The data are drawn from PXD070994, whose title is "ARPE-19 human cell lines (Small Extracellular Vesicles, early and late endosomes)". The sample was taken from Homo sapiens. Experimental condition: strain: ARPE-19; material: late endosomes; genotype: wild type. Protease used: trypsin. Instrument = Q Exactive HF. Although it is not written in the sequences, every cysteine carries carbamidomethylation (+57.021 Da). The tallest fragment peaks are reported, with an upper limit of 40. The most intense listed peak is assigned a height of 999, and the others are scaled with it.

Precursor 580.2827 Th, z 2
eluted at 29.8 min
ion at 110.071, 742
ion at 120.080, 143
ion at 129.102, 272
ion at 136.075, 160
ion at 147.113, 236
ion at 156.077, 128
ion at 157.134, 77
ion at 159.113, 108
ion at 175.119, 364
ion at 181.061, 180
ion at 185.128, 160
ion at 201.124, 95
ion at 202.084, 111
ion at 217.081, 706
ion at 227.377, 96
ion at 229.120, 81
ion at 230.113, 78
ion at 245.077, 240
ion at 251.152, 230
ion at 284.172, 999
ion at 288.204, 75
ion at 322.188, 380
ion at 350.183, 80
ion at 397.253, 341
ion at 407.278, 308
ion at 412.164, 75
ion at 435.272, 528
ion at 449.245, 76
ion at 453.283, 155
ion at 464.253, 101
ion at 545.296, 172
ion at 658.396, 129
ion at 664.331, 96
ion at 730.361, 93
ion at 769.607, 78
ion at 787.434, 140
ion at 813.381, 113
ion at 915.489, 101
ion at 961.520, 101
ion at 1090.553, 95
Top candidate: DEQELQEIR 99%
Molecular formula: C47H78N14O20; Precursor error: -0.7 ppm; Matched intensity: 22%; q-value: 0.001; From protein: Dual serine/threonine and tyrosine protein kinase (DSTYK, Q6XUX3); Location: 261-269; Species: Homo sapiens; Measured neutral mass: 1158.551 Da; Order not fixed by the main ion series: D1-E2, L5-E7
Fragment annotation: {"175.12": "y1", "217.08": "a2", "245.08": "b2", "288.20": "y2", "449.25": "y7-H2O^2+", "658.40": "y5", "787.43": "y6", "915.49": "y7"}